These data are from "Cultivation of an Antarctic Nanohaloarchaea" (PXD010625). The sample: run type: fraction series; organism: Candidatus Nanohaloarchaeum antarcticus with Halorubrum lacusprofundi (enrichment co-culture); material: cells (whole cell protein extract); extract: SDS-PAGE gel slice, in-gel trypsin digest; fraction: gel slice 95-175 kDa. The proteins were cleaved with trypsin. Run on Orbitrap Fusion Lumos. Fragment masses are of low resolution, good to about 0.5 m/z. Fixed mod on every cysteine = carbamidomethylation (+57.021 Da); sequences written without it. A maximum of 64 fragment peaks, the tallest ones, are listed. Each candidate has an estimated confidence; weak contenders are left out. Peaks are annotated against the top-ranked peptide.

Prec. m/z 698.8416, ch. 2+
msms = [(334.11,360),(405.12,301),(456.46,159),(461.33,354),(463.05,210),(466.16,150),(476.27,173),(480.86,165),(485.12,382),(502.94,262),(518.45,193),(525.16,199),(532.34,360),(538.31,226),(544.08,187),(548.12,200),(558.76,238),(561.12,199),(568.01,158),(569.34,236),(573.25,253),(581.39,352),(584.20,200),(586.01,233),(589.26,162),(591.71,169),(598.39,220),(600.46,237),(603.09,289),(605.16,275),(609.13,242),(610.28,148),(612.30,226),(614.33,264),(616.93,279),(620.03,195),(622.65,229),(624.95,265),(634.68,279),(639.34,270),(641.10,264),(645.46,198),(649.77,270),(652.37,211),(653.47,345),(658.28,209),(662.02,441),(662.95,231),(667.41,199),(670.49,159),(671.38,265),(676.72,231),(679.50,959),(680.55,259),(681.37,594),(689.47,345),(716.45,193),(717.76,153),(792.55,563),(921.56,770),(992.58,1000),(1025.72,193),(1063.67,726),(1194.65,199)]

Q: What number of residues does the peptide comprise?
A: 13 residues long.

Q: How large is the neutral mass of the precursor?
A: Mass (neutral) 1395.669 Da, computed as (m/z − 1.00728) × 2.

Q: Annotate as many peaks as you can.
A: b3 at 334.11; b4 at 405.12; y4 at 461.33; b5 at 476.27; y5 at 532.34; y6 at 679.50; y6 iso1 at 680.55; y7 at 792.55; y8 at 921.56; y9 at 992.58; y10 at 1063.67; y11 at 1194.65

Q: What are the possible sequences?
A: SDMAAELFANLSK
Estimated confidence: 99%

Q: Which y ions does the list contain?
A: y4, y5, y6, y7, y8, y9, y10 and y11.

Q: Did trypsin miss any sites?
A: It has none.

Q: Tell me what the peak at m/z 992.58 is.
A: Ion: y9. m/z: 992.58. Corresponds to the last 9 residues (AELFANLSK), charge 1+.

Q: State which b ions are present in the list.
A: b3, b4 and b5.